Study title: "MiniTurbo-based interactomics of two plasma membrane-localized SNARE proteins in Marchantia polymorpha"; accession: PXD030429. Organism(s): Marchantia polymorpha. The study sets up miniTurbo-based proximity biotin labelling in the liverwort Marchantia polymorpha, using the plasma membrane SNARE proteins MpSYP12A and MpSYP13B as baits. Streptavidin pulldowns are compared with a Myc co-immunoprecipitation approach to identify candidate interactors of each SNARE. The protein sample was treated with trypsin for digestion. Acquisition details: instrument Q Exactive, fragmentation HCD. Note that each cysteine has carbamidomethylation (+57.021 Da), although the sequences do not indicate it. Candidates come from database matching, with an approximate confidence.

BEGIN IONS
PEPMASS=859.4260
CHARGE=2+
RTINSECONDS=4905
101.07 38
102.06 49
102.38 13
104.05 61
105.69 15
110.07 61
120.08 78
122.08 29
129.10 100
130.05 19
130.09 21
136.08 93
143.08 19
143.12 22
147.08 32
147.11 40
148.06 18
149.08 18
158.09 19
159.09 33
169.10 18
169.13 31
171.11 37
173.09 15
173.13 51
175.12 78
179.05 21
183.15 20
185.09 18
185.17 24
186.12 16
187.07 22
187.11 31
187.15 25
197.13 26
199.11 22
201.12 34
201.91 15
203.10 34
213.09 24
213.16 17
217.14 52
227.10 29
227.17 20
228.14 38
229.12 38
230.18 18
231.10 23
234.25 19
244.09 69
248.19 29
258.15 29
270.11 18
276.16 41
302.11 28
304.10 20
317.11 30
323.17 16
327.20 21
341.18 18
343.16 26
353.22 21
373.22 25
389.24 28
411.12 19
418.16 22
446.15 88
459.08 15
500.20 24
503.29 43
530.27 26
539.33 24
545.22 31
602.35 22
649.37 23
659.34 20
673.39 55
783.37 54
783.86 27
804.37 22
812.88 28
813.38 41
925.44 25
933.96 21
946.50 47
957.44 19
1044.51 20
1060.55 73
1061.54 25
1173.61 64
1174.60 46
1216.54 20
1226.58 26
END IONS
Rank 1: DSNEVLNSWAVNIEK
Confidence: 99%
Competing matches: none close
Elemental formula: C74H116N20O27
Calculated mass: 1716.8319 Da
Matched intensity: 29%
Bonds covered: 11 of 14
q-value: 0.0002
Measured neutral mass: 1716.837 Da
Peaks accounted for: immonium E (102.06), y1-18 (129.10), y1-17 (130.09), y1 (147.11), immonium W (159.09), y2-18 (258.15), y2 (276.16), b3 (317.11), VLN internal (327.20), NEV internal (343.16), y3 (389.24), a4 (418.16), b4 (446.15), y4 (503.29), b5 (545.22), y5 (602.35), y6 (673.39), y8 (946.50), y9 (1060.55), y10 (1173.61)